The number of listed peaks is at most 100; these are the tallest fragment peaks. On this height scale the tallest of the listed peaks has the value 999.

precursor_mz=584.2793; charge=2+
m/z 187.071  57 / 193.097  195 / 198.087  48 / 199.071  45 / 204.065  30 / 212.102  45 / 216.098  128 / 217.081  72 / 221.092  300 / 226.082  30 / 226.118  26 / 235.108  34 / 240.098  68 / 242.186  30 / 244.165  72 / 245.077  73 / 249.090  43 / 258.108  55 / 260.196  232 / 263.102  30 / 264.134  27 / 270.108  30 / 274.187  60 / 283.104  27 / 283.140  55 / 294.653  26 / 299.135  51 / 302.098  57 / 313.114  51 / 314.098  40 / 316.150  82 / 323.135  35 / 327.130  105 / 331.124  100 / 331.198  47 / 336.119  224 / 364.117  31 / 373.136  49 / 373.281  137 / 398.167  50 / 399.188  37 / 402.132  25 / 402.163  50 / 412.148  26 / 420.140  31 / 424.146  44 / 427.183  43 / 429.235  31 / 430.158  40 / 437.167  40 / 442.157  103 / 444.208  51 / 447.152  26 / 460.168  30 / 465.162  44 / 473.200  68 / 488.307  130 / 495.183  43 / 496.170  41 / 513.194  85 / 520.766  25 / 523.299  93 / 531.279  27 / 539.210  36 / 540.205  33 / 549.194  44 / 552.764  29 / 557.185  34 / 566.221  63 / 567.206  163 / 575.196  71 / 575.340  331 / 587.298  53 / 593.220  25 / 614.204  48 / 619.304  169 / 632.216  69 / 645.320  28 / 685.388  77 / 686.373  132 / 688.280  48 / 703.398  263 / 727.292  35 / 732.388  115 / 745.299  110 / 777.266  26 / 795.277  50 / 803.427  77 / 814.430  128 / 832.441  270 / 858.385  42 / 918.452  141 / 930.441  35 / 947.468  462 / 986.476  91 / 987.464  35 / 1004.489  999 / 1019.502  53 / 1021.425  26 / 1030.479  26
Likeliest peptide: YGDEQSDILK
Est. probability: 99%
PTMs: none | Monoisotopic mass: 1166.5455 Da | Mass error: -1.3 ppm | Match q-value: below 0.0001 | Source protein: magnesium chelatase (CT1955, H2VFJ5) | Taxon: Chlorobaculum tepidum
Labelled peaks: 260.196 (y(2)); 373.281 (y(3)); 488.307 (y(4)); 575.340 (y(5)); 703.398 (y(6)); 832.441 (y(7)); 947.468 (y(8)); 1004.489 (y(9)); 221.092 (b(2)); 336.119 (b(3)); 465.162 (b(4)); 593.220 (b(5)); 795.277 (b(7)); 242.186 (y(2)-H2O); 685.388 (y(6)-H2O); 686.373 (y(6)-NH3); 814.430 (y(7)-H2O); 930.441 (y(8)-NH3); 986.476 (y(9)-H2O); 987.464 (y(9)-NH3); 447.152 (b(4)-H2O); 777.266 (b(7)-H2O); 193.097 (a(2)); 437.167 (a(4)); 198.087 (QS-H2O internal); 216.098 (QS internal); 217.081 (DE-CO internal); 240.098 (EQ-H2O internal); 245.077 (DE internal); 258.108 (EQ internal); 302.098 (GDE internal); 313.114 (QSD-H2O internal); 316.150 (SDI internal); 331.124 (QSD internal); 373.136 (DEQ internal); 429.235 (SDIL internal); 430.158 (GDEQ internal); 444.208 (QSDI internal); 460.168 (DEQS internal)
Probable second peptide in the scan: M[Oxidation]TDALSEEVR (2+), giving 249.090 (b(2)); 274.187 (y(2)); 364.117 (b(3)); 619.304 (y(5)); 732.388 (y(6)); 803.427 (y(7)); 918.452 (y(8)); 1019.502 (y(9))

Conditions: Sample species: Chlorobaculum tepidum TLS. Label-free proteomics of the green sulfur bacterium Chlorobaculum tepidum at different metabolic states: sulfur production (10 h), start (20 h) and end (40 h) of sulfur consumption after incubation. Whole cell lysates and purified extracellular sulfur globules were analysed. Recorded for this sample: material: whole cell lysate; time: 40 hours post incubation. Peptides were produced with trypsin as the protease. Fragmentation method: HCD.